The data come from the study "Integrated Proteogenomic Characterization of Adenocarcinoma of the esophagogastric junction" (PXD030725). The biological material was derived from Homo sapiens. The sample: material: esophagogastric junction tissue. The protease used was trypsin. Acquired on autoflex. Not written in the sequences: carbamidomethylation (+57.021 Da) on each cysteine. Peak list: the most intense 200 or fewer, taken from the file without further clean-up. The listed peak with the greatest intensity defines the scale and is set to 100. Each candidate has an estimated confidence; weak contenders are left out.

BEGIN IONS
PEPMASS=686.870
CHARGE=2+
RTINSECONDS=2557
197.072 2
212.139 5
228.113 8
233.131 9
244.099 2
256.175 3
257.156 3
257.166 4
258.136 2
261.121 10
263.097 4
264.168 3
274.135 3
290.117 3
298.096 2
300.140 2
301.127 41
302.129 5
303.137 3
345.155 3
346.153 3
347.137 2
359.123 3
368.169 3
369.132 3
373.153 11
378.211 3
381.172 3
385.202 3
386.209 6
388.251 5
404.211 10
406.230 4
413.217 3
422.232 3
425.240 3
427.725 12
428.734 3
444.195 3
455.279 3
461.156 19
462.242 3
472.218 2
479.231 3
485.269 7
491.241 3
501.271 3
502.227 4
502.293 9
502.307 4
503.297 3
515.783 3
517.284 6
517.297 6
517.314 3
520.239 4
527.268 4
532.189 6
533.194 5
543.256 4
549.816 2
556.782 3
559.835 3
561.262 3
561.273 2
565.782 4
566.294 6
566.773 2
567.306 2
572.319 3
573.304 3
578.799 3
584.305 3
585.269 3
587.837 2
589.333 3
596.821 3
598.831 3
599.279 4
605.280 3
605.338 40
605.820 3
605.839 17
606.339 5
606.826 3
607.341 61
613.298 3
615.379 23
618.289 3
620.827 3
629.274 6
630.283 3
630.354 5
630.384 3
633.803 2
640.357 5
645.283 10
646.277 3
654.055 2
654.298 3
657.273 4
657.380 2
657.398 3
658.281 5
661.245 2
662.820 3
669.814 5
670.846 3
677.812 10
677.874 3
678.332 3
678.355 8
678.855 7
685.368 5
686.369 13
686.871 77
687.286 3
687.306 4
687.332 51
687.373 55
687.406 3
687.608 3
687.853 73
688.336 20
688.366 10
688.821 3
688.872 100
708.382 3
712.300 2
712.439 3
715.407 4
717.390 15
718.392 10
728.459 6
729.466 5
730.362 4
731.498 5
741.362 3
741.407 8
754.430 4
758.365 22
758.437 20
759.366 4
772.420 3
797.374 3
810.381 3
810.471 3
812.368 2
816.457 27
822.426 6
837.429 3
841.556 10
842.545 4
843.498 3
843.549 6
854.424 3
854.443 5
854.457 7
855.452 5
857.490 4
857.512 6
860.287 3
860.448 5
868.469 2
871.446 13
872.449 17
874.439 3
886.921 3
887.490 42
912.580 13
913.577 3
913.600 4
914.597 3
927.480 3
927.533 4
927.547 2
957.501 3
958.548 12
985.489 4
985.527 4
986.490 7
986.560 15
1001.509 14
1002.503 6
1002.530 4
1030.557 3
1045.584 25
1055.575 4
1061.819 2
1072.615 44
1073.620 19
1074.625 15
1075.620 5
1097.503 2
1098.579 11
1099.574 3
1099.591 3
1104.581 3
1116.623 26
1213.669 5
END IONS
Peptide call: YHCALILNLQK
Chance of being right: 99%
Chemical formula: C62H101N17O16S
Share of listed intensity explained: 30%
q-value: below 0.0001
Protein's organism: Homo sapiens
Neutral mass: 1371.725 Da
Fragment matches: 686.871 is parent++, 1072.615 is y9, 301.127 is b2, 605.338 is y10++, 615.379 is y5, 758.365 is b6, 1073.620 is y9 isotope, 461.156 is b3, 605.839 is y10++ isotope, 1074.625 is y9 2nd isotope, 912.580 is y8, 871.446 is b7, 1098.579 is b9, 841.556 is y7, 645.283 is b5, 502.293 is y4, 678.355 is parent-NH3++, 678.855 is parent-NH3++ isotope, 485.269 is y4-NH3, 728.459 is y6, 532.189 is b4, 729.466 is y6 isotope, 302.129 is b2 isotope, 606.339 is y10++ 2nd isotope, 388.251 is y3, 1075.620 is y9 3rd isotope, 1055.575 is y9-NH3, 730.362 is a6, 759.366 is b6 isotope, 985.489 is b8, 1099.591 is b9 isotope, 677.874 is parent-H2O++, 345.155 is internal CAL, 596.821 is y10-NH3++, 503.297 is y4 isotope, 369.132 is internal HCA, 1099.574 is b9 isotope, 913.577 is y8 isotope
Likely interfering peptide: GWEFHSVELNR, charge 2, m/z 687.33; its peaks: 630.354 is y5, 657.273 is b5, 854.443 is y7, 1001.509 is y8